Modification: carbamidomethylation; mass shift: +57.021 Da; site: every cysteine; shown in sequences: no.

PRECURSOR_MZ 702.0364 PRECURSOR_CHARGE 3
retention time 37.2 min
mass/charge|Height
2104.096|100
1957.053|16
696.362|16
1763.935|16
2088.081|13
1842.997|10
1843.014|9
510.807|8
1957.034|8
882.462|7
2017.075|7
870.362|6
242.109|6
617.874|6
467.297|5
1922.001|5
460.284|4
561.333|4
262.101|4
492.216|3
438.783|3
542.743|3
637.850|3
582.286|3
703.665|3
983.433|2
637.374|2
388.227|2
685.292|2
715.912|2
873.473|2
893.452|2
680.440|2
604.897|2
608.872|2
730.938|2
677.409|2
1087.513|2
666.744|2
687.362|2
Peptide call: SPGVTVRPIITLGGEHEVNE - fairly high, 90%
Precursor error: -4.1 ppm; Share of listed intensity explained: 73%; Bonds covered: 8 of 19; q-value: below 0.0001; Protein: Acyl-CoA dehydrogenase (CCNA_01368, A0A0H3C7R5); Organism: Caulobacter vibrioides
Marked peaks: 2104.096 precursor, 1957.053 b19, 696.362 precursor-17^3, 1763.935 y16, 1843.014 b18, 510.807 b10^2, 882.462 y16^2, 2017.075 y19, 870.362 y8, 242.109 b3, 617.874 b12^2, 561.333 b11^2, 262.101 y2, 492.216 y9^2, 542.743 y10^2, 983.433 y9, 637.374 b13-18^2, 873.473 y16-18^2, 608.872 b12-18^2

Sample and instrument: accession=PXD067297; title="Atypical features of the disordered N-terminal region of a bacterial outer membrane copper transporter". Sample from Caulobacter vibrioides NA1000. Experimental condition: strain: NA1000; medium: PYE. Protease: trypsin. The spectra were recorded on timsTOF Pro.